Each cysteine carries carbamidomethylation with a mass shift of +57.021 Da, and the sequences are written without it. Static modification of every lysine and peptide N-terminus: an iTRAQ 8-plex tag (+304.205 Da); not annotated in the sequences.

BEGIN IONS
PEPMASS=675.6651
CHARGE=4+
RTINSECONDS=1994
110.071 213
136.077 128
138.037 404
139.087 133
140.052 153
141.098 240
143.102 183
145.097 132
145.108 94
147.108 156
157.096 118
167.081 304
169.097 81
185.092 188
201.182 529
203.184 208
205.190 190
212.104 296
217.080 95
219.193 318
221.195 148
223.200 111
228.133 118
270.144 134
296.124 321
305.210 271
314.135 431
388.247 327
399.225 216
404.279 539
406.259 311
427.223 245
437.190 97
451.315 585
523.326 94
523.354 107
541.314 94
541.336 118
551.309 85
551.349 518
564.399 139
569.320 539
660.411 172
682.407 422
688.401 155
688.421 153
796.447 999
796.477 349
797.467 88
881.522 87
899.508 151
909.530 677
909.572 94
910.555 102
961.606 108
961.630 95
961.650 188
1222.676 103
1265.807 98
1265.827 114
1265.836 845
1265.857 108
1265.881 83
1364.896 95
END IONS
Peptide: TYLNLPSEIVPATLKK
Reliability: high
PTMs: only the fixed ones
Molecular formula: C104[13C]21H211N28[15N]3O33
Calculated mass: 2698.6401 Da
Precursor error: -3.3 ppm
Explained intensity: 39%
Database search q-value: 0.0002
Residues the ladder does not order: P6-I9, P11-K15
Identified fragments:
immonium Y	136.077
int PAT	270.144
int PSE-H2O	296.124
tag ion	305.210
int PSE	314.135
b1	406.259
y1	451.315
b2-H2O	551.309
b2	569.320
b3	682.407
b4	796.447
b5	909.530
y6	1265.836
y7	1364.896

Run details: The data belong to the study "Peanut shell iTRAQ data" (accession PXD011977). Species sampled: Arachis hypogaea. Conditions of this sample: run type: fraction series; material: shell; extract: high-pH reversed-phase peptide fraction; itraq channels: mixed treatment conditions. The proteins underwent trypsin digestion. Mass spectrometer: TripleTOF 5600.